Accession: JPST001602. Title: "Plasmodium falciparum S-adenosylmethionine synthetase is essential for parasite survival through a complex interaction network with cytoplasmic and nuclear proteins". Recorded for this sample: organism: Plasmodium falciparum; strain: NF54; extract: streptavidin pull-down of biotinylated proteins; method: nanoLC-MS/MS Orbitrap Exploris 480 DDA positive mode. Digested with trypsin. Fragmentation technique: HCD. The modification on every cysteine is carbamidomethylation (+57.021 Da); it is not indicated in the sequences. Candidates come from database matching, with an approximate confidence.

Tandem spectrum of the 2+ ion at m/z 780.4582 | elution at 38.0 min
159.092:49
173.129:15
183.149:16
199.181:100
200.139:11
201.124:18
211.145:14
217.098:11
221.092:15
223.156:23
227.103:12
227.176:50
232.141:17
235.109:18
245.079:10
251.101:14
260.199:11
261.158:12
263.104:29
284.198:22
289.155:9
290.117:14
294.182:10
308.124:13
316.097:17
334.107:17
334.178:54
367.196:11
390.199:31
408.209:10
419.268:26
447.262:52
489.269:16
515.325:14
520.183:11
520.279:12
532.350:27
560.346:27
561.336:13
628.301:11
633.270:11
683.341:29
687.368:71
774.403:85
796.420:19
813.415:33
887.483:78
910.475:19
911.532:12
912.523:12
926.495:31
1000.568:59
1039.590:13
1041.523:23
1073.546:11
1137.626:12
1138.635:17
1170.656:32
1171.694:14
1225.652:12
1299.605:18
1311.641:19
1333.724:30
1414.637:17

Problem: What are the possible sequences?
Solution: LIYGLLISPTVNEK (0.98)

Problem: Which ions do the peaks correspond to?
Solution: 173.129 [internal IS-CO]; 199.181 [a(2)]; 201.124 [internal IS]; 221.092 [internal YG]; 227.176 [b(2)]; 284.198 [internal GLL]; 334.178 [internal IYG]; 390.199 [y(3)]; 419.268 [a(4)]; 447.262 [b(4)]; 489.269 [y(4)]; 532.350 [a(5)]; 560.346 [b(5)]; 687.368 [y(6)]; 774.403 [y(7)]; 887.483 [y(8)]; 1000.568 [y(9)]
Further peaks fit a co-eluting peptide: FDEEMNIYEMLK, 2+, precursor 781.35. Ions: 260.199 [y(2)]; 263.104 [b(2)]; 520.279 [y(4)]; 683.341 [y(5)]; 910.475 [y(7)]; 1299.605 [y(10)]